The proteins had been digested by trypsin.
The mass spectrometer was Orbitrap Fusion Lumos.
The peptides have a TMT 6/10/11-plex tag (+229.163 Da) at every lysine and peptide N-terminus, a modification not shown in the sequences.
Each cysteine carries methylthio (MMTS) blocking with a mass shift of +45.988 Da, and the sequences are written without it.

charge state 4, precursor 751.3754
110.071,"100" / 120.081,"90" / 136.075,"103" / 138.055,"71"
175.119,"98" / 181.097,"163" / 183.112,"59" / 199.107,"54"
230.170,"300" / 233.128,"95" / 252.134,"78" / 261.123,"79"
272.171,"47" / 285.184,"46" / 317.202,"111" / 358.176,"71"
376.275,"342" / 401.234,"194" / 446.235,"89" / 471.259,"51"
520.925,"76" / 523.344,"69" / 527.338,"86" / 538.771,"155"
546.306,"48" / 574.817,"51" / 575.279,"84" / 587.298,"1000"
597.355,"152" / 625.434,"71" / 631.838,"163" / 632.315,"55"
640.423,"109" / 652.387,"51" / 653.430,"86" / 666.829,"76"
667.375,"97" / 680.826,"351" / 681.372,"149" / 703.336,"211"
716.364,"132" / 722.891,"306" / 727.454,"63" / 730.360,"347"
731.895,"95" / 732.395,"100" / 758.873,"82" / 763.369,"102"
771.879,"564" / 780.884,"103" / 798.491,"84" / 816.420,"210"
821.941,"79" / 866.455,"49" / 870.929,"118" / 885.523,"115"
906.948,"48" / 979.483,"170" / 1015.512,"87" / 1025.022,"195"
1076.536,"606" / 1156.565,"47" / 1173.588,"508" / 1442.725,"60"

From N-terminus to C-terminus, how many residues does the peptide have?
A total of 26 residues.

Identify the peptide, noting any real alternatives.
SPLLSASHS(+79.97)GNVTPTAPPYLQESSPR (prob. 85%); alternatively SPLLSAS(+79.97)HSGNVTPTAPPYLQESSPR (prob. 10%)
Too few site-determining ions to place the modification firmly.

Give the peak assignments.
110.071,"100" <H immonium> / 120.081,"90" <n/a> / 136.075,"103" <Y immonium> / 138.055,"71" <n/a>
175.119,"98" <y1> / 181.097,"163" <int TP-H2O> / 183.112,"59" <n/a> / 199.107,"54" <int TP>
230.170,"300" <cleaved tag> / 233.128,"95" <int PY-CO> / 252.134,"78" <n/a> / 261.123,"79" <int PY>
272.171,"47" <y2> / 285.184,"46" <n/a> / 317.202,"111" <b1> / 358.176,"71" <int PPY>
376.275,"342" <n/a> / 401.234,"194" <n/a> / 446.235,"89" <y4> / 471.259,"51" <int PPYL>
520.925,"76" <n/a> / 523.344,"69" <n/a> / 527.338,"86" <b3> / 538.771,"155" <y9++>
546.306,"48" <b9-H3PO4++> / 574.817,"51" <b10-H3PO4++> / 575.279,"84" <y5> / 587.298,"1000" <y10++>
597.355,"152" <n/a> / 625.434,"71" <n/a> / 631.838,"163" <b11-H3PO4++> / 632.315,"55" <n/a>
640.423,"109" <b4> / 652.387,"51" <n/a> / 653.430,"86" <n/a> / 666.829,"76" <n/a>
667.375,"97" <n/a> / 680.826,"351" <b11++> / 681.372,"149" <b12-H3PO4++> / 703.336,"211" <y6>
716.364,"132" <n/a> / 722.891,"306" <n/a> / 727.454,"63" <b5> / 730.360,"347" <b12++>
731.895,"95" <b13-H3PO4++> / 732.395,"100" <b13-H3PO4++ iso1> / 758.873,"82" <n/a> / 763.369,"102" <n/a>
771.879,"564" <b13-H2O++> / 780.884,"103" <b13++> / 798.491,"84" <b6> / 816.420,"210" <y7>
821.941,"79" <n/a> / 866.455,"49" <n/a> / 870.929,"118" <b15-H2O++> / 885.523,"115" <b7>
906.948,"48" <n/a> / 979.483,"170" <y8> / 1015.512,"87" <n/a> / 1025.022,"195" <n/a>
1076.536,"606" <y9> / 1156.565,"47" <y10-NH3> / 1173.588,"508" <y10> / 1442.725,"60" <y13>

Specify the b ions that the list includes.
b1, b3, b4, b5, b6, b7, b11, b12 and b13.